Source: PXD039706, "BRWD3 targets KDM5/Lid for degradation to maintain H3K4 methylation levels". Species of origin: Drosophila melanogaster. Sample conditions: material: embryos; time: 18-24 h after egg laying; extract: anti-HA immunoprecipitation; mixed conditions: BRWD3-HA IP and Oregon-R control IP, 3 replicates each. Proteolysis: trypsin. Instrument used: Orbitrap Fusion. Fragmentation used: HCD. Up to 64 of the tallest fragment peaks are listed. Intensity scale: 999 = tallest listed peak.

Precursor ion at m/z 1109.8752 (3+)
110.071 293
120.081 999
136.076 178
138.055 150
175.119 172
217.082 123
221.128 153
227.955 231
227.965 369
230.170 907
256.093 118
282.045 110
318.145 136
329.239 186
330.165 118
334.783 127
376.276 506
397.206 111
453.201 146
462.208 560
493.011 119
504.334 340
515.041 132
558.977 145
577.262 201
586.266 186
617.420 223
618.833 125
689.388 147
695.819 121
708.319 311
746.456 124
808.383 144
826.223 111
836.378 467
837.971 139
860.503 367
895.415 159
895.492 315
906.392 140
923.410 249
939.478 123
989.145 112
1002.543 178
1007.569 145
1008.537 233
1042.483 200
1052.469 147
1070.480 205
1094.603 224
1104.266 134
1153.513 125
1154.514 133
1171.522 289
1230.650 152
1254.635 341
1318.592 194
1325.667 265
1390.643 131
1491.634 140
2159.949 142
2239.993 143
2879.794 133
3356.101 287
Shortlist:
1. [+229.1629]-SSGSC[+57.0215]QSFTFAQVGSELAC[+57.0215]SFNELQK[+229.1629]: 0.99
Mods: a TMT 6/10/11-plex tag on the N-terminus, carbamidomethylation on C5, carbamidomethylation on C19 and a TMT 6/10/11-plex tag on K26
Calculated mass: 3326.5953 Da
Bond coverage: 15 of 25
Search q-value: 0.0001
Protein: UDP-glucose:glycoprotein glucosyltransferase (Uggt, Q09332)
Position in protein: 127-152
Taxon: Drosophila melanogaster
Measured neutral mass: 3326.604 Da
Peaks accounted for:
110.071 293 n/a
120.081 999 immonium F
136.076 178 n/a
138.055 150 n/a
175.119 172 n/a
217.082 123 SE internal
221.128 153 n/a
227.955 231 n/a
227.965 369 n/a
230.170 907 whole tag
256.093 118 n/a
282.045 110 n/a
318.145 136 n/a
329.239 186 n/a
330.165 118 SEL internal
334.783 127 n/a
376.276 506 y1
397.206 111 n/a
453.201 146 n/a
462.208 560 n/a
493.011 119 n/a
504.334 340 y2
515.041 132 n/a
558.977 145 n/a
577.262 201 n/a
586.266 186 n/a
617.420 223 y3
618.833 125 n/a
689.388 147 n/a
695.819 121 n/a
708.319 311 b5
746.456 124 y4
808.383 144 a6
826.223 111 n/a
836.378 467 b6
837.971 139 n/a
860.503 367 y5
895.415 159 a7
895.492 315 n/a
906.392 140 n/a
923.410 249 b7
939.478 123 n/a
989.145 112 n/a
1002.543 178 n/a
1007.569 145 y6
1008.537 233 n/a
1042.483 200 a8
1052.469 147 b8-H2O
1070.480 205 b8
1094.603 224 y7
1104.266 134 n/a
1153.513 125 b9-H2O
1154.514 133 b9-H2O 13C
1171.522 289 b9
1230.650 152 n/a
1254.635 341 y8
1318.592 194 b10
1325.667 265 y9
1390.643 131 n/a
1491.634 140 n/a
2159.949 142 n/a
2239.993 143 n/a
2879.794 133 n/a
3356.101 287 n/a